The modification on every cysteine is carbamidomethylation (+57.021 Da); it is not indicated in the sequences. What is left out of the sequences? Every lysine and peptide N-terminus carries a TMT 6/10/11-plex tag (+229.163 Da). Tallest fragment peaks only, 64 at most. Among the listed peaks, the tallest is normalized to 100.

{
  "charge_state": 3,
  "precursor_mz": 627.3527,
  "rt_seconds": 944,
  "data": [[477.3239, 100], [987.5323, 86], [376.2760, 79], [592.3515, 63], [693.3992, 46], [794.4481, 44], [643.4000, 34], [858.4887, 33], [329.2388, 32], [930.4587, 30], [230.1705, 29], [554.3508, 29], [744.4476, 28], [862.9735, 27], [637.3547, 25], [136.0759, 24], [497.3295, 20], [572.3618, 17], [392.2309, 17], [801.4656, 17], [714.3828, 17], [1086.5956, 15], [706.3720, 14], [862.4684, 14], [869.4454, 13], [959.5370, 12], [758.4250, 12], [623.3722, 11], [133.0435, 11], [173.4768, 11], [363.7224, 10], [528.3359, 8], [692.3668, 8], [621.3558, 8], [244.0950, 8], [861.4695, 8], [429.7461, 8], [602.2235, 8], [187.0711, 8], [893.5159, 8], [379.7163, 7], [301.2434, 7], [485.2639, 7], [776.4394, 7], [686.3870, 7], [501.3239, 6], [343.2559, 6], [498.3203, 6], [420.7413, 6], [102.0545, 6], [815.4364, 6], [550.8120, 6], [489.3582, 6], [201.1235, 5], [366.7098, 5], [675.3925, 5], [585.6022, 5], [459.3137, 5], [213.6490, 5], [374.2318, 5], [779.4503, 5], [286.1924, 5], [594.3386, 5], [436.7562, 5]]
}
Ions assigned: Imm-E (102.0545); internal GE (187.0711); internal VT (201.1235); tag ion (230.1705); internal GGE (244.0950); b1 (343.2559); y1 (376.2760); y2-H2O (459.3137); y2 (477.3239); b3 (501.3239); b4-H2O (554.3508); b4 (572.3618); y3 (592.3515); b5 (643.4000); y4-H2O (675.3925); y4 (693.3992); b6 (744.4476); y5-H2O (776.4394); y5 (794.4481); b7 (801.4656); b8 (858.4887); y6 (893.5159); a9 (959.5370); b9 (987.5323); b10 (1086.5956)
Candidate: LTGAATGGEVTTN[Deamidated]TK
Probability: 0.99
Close rivals: -
Mods: deamidation on N13
Chemical formula: C74[13C]8H140N18[15N]2O29
Monoisotopic mass: 1879.0304 Da
Mass error: +3.1 ppm
Matched intensity: 62%
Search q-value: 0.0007
Organism: Chlamydomonas reinhardtii
Neutral mass: 1879.036 Da

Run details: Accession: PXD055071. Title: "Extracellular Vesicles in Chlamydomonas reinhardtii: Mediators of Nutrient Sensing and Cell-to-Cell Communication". The sample was prepared from Chlamydomonas reinhardtii. The sample: material: extracellular vesicles from culture medium. The digest was prepared with trypsin. The fragmentation method was HCD, and the measurements were made on Orbitrap Fusion.